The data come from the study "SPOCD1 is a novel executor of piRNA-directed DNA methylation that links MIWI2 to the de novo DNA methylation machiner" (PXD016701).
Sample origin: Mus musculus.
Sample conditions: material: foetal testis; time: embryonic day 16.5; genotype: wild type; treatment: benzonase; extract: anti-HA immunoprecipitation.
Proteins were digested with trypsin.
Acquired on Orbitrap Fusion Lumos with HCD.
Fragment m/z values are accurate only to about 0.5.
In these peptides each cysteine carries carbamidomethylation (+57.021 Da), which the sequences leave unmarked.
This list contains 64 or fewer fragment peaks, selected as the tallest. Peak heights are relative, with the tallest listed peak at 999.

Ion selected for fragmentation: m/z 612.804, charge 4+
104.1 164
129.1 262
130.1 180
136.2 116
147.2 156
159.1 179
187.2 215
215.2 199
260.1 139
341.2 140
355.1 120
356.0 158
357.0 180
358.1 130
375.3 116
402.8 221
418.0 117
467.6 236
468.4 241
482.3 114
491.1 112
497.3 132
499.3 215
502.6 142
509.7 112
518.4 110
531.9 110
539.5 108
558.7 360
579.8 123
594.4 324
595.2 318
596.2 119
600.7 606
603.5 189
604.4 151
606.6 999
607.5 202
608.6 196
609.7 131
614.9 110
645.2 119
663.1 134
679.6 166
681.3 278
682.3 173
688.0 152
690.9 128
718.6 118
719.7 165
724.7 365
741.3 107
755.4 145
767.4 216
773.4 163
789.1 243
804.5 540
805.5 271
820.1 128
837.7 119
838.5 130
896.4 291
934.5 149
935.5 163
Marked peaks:
  147.2 y1+
  804.5 y7+
  838.5 y14++
  260.1 b2+
  645.2 b5+
  773.4 b6+
  579.8 b9++
  679.6 b11++
  129.1 y1-H2O+
  606.6 y5+ or b10-H2O++
  104.1 imm. M
  159.1 imm. W
  805.5 y7+ M+1
Suggested sequence: MQQQEQKEQAQWTPTKFPSK (99%)
PTMs: none | Formula: C107H166N30O34S | Monoisotopic mass: 2447.1903 Da | Share of listed intensity explained: 27% | Backbone bonds with an ion: 7 of 19 | Protein: Centrosomal protein of 170 kDa (Cep170, Q6A065) | Protein positions: 740-759 | Species: Mus musculus | Measured neutral mass: 2447.187 Da